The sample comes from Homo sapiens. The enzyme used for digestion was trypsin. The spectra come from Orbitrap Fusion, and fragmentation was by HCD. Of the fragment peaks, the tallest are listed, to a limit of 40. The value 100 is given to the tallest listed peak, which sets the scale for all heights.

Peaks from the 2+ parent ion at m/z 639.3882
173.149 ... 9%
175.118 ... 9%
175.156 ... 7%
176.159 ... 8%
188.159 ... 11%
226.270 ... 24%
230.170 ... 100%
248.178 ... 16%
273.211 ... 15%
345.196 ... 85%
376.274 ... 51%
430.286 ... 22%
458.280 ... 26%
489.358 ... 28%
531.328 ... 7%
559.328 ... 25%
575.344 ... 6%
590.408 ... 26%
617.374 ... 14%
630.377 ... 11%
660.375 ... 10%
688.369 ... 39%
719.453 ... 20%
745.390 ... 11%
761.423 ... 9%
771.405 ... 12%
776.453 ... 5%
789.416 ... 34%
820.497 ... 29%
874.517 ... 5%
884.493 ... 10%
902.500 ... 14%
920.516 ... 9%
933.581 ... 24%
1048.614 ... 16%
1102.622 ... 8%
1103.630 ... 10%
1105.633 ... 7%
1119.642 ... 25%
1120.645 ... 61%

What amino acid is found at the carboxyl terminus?
Lysine, K.

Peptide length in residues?
It has 7 residues.

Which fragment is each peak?
230.170 = intact tag; 345.196 = b1; 376.274 = y1; 688.369 = b4; 789.416 = b5; 820.497 = y5; 489.358 = y2; 458.280 = b2; 590.408 = y3; 559.328 = b3; 933.581 = y6; 430.286 = a2; 719.453 = y4; 902.500 = b6; 771.405 = b5-18; 630.377 = precursor-18^2; 660.375 = a4; 884.493 = b6-18; 761.423 = a5; 531.328 = a3

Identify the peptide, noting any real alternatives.
(+229.16)-DLTETLK(+229.16), probability 99%

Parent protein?
Annexin A8 (ANXA8, P13928), residues 70 to 76; the same sequence is also encoded elsewhere (other genes: 1).

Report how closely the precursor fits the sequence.
Calculation gives m/z 639.3895, hence an error of -2.0 ppm.

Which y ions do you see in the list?
y1, y2, y3, y4, y5 and y6.

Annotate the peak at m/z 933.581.
The signal at m/z 933.581 is annotated y6: the last 6 residues (LTETLK), charge 1+.